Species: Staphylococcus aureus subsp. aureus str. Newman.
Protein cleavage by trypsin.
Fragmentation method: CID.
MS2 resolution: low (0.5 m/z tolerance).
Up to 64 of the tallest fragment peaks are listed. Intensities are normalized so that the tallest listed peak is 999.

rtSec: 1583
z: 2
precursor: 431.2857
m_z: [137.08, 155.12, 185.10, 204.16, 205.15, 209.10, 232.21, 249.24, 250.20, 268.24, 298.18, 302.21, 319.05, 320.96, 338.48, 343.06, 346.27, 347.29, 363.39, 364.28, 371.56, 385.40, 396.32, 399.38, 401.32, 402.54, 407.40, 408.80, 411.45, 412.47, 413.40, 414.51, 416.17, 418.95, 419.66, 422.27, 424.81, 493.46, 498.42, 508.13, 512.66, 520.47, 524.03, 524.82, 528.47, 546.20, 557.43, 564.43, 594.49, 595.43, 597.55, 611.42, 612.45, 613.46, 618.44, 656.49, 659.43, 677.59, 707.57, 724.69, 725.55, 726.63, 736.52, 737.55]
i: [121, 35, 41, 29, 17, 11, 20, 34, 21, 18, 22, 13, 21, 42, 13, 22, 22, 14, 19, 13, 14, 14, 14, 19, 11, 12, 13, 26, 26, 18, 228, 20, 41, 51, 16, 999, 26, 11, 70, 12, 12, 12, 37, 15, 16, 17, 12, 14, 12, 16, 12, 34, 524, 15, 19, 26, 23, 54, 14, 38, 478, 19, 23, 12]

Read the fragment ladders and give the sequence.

For precursor m/z 431.2857 and charge 2+: neutral mass 860.557 Da.

Stepping through the y ions from the C-terminus, beginning from water plus a proton (19.018):
y? 185.10: +166.08 = unidentified residues
y? 298.18: +113.08 = L/I
y? 411.45: +113.27 = L/I
y? 498.42: +86.97 = S
y? 612.45: +114.03 = N
y? 725.55: +113.10 = L/I
Delta (MH+ - last y): 136.01 = unidentified residues

Together the steps give [136.01 Da]LNSLL[166.08 Da], with each open stretch written as its mass. Each L may be isoleucine.

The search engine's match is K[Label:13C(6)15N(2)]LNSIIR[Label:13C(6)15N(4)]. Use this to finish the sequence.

136.01: K[Label:13C(6)15N(2)], 136.109 by calculation
166.08: R[Label:13C(6)15N(4)], 166.109 by calculation
Its calculated mass is 860.556 Da, and the precursor gives 860.557.

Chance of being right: 99%
Annotated peaks: 422.27: precursor-H2O++; 612.45: y5; 725.55: y6; 498.42: y4; 677.59: b6; 185.10: y1; 411.45: y3; 659.43: b6-H2O; 298.18: y2; 346.27: b3-H2O; 232.21: b2-H2O; 726.63: y6 isotope; 613.46: y5 isotope